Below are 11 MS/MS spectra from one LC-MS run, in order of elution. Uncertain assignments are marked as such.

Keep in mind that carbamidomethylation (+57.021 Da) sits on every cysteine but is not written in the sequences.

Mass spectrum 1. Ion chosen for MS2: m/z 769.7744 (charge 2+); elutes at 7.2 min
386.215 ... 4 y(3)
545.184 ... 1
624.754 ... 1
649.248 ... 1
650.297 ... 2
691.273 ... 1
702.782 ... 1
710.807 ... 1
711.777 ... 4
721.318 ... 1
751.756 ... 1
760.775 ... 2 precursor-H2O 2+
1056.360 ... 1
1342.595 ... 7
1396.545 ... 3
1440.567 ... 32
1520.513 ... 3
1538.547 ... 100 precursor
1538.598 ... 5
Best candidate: S[+79.9663]QGCSRETS[+79.9663]PNR, 35%; else SQGCS[+79.9663]RETS[+79.9663]PNR, 10%; else S[+79.9663]QGCS[+79.9663]RETSPNR, 5%

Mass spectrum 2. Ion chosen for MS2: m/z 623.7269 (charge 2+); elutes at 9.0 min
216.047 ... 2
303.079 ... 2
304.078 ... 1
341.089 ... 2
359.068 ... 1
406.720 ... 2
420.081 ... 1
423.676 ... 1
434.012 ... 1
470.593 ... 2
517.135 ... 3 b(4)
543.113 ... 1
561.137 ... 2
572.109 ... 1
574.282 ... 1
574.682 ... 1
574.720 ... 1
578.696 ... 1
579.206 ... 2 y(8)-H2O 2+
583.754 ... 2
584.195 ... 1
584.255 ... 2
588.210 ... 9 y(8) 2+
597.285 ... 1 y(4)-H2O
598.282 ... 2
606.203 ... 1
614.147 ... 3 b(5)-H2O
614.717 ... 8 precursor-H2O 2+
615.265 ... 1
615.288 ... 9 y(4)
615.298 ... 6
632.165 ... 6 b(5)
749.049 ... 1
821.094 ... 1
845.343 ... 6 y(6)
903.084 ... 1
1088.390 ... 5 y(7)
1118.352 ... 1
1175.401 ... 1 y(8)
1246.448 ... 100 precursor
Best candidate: ASY[+79.9663]DDPY[+79.9663]KK, 99%
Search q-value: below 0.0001

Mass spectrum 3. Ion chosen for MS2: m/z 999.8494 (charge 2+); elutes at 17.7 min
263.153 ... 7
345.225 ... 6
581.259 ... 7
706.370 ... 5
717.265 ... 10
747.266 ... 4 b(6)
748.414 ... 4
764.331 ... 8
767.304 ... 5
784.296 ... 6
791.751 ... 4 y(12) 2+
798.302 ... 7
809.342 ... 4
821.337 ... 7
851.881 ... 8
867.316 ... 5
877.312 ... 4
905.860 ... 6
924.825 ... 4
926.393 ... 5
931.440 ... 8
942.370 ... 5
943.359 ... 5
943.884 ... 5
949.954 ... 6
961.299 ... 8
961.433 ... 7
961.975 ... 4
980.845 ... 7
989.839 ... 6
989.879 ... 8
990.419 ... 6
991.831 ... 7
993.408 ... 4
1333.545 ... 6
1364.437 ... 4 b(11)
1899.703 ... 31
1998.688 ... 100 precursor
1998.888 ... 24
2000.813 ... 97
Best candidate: TSEVY[+79.9663]SDDEEEEEDDK, 50%; else TSEVYS[+79.9663]DDEEEEEDDK, 5%

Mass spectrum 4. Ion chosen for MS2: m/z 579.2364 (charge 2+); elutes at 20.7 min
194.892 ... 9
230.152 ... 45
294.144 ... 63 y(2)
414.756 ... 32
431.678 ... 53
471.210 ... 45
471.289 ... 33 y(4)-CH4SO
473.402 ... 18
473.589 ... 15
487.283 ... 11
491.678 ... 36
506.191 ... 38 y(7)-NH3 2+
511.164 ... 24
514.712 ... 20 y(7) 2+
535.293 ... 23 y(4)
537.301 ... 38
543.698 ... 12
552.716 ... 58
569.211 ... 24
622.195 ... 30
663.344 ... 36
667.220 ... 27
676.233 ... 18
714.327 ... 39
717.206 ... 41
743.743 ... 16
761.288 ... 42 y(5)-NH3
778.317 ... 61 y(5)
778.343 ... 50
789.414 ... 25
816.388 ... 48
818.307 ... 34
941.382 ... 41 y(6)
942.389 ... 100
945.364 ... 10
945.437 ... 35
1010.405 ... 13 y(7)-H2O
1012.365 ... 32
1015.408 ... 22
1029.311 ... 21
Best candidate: ESYY[+79.9663]QLM[+15.9949]K, 99%
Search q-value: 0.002

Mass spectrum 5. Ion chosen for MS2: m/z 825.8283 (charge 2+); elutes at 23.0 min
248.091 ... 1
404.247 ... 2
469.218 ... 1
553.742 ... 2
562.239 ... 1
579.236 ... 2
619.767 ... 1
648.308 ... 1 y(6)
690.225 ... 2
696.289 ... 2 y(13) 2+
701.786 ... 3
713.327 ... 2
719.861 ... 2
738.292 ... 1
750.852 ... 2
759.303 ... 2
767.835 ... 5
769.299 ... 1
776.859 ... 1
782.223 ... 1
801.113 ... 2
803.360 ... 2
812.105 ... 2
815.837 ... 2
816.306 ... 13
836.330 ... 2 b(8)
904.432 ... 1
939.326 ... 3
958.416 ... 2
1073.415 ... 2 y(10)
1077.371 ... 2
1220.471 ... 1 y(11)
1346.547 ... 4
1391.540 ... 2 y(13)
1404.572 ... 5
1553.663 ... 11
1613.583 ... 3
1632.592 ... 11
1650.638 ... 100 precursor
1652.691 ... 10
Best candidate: CVGNFGNSS[+79.9663]GEVDTK, 75%; else CVGNFGNSSGEVDT[+79.9663]K, 10%; else CVGNFGNS[+79.9663]SGEVDTK, 5%

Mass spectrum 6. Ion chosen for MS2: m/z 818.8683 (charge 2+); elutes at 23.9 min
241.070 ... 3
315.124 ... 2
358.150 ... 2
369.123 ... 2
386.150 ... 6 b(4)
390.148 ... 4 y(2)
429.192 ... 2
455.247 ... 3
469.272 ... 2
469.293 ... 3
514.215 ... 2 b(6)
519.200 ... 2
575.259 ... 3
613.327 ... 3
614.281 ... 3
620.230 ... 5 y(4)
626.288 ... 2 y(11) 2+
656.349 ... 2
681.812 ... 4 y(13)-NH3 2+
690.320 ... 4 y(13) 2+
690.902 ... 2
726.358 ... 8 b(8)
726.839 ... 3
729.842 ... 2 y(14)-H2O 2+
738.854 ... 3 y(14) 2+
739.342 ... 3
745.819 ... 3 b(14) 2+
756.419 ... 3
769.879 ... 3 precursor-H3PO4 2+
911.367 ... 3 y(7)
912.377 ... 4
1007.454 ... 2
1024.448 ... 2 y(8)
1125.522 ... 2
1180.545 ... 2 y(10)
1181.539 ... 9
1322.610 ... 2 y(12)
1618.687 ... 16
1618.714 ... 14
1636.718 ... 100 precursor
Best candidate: CPGAAGVLGPHTEY[+79.9663]K, 98%
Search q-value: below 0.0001

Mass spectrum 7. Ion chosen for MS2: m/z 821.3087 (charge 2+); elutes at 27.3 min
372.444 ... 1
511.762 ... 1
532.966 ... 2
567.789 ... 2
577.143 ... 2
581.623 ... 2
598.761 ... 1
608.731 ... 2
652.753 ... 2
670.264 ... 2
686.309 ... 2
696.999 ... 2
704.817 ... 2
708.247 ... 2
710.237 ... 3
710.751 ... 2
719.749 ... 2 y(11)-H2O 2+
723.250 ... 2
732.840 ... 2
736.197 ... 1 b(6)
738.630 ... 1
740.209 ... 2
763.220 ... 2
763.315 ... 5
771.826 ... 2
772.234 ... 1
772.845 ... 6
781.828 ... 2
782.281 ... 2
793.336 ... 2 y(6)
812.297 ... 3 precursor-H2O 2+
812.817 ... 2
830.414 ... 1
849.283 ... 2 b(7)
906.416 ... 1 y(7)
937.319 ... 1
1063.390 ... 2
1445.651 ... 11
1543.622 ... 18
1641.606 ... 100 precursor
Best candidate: KGS[+79.9663]S[+79.9663]TDISEDWEK, 25%; else KGSS[+79.9663]T[+79.9663]DISEDWEK, 15%; else KGS[+79.9663]ST[+79.9663]DISEDWEK, 15%

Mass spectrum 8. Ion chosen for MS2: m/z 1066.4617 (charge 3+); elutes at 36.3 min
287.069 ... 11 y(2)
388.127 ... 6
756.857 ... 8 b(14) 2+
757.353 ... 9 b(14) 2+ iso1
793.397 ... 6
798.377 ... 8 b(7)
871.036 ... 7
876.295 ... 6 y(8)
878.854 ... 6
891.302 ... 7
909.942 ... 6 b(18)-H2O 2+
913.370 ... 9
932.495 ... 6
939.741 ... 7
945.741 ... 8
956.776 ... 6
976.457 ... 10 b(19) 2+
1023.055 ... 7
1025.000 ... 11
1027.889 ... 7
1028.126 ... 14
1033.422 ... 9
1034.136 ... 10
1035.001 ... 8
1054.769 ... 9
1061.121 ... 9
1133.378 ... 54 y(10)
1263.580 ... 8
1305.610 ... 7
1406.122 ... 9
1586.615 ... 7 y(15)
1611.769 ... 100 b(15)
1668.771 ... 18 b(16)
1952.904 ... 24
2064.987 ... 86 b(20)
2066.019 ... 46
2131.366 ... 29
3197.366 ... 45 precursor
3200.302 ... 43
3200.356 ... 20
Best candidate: YTELPHGAISEDQAVGPADIPCDSTGQTS[+79.9663]T, 35%; else YTELPHGAISEDQAVGPADIPCDS[+79.9663]TGQTST, 20%; else YTELPHGAISEDQAVGPADIPCDSTGQT[+79.9663]ST, 15%; else YTELPHGAISEDQAVGPADIPCDST[+79.9663]GQTST, 10%

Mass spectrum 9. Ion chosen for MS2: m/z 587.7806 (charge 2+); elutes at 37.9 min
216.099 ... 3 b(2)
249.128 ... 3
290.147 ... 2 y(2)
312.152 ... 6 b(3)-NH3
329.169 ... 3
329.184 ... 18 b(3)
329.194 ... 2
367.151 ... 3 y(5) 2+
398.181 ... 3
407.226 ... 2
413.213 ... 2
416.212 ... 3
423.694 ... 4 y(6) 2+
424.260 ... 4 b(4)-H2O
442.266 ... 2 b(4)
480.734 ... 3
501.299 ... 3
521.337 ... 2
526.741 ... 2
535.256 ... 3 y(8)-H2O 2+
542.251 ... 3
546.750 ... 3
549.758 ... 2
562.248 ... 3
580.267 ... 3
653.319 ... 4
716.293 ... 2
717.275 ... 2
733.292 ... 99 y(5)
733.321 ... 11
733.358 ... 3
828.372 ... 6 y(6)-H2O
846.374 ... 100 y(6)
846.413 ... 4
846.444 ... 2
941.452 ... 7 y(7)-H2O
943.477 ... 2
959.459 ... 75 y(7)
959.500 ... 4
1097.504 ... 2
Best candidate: SQLLSY[+79.9663]IDR, 99%

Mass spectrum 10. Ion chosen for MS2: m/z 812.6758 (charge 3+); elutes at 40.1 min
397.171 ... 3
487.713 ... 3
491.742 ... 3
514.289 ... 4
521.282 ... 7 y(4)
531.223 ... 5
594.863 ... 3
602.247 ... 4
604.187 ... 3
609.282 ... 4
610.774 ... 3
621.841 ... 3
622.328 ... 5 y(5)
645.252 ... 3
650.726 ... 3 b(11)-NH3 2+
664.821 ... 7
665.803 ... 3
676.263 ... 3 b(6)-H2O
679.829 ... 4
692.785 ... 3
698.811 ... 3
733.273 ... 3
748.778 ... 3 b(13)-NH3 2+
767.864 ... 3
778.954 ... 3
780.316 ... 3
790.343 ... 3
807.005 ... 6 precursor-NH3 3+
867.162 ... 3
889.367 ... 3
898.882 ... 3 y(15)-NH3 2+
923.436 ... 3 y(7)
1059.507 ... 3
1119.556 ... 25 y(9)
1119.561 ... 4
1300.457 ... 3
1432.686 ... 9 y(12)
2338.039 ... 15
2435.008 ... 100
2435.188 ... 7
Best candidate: EKT[+79.9663]PSAET[+79.9663]PSEPVDWTFAQR, 45%; else EKT[+79.9663]PS[+79.9663]AETPSEPVDWTFAQR, 30%; else EKTPS[+79.9663]AET[+79.9663]PSEPVDWTFAQR, 10%

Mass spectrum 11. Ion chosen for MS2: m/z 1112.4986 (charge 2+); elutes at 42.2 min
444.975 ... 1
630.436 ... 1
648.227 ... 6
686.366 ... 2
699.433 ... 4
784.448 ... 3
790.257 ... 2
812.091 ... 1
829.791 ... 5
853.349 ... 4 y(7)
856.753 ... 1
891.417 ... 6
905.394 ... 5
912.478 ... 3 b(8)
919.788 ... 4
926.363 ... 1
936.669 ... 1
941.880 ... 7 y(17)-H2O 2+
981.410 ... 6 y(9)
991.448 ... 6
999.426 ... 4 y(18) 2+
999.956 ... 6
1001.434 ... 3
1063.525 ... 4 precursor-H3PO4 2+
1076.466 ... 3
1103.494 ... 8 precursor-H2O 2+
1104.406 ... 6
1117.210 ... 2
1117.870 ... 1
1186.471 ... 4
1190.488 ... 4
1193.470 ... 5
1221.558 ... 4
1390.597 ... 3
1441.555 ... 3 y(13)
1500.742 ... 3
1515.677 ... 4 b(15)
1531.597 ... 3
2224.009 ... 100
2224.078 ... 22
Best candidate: LLPSVWSESEDGAGSPPPY[+79.9663]R, 45%; else LLPSVWSESEDGAGS[+79.9663]PPPYR, 45%

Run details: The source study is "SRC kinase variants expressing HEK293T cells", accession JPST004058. Sample from Homo sapiens. Lysate digested with EasyPep Mini kit; phosphopeptides enriched with High-Select TiO2 kit; LC-MS/MS. Experimental condition: strain: HEK293T; material: cell lysate; extract: TiO2 phosphopeptide enrichment. Enzymatic digestion was performed using trypsin.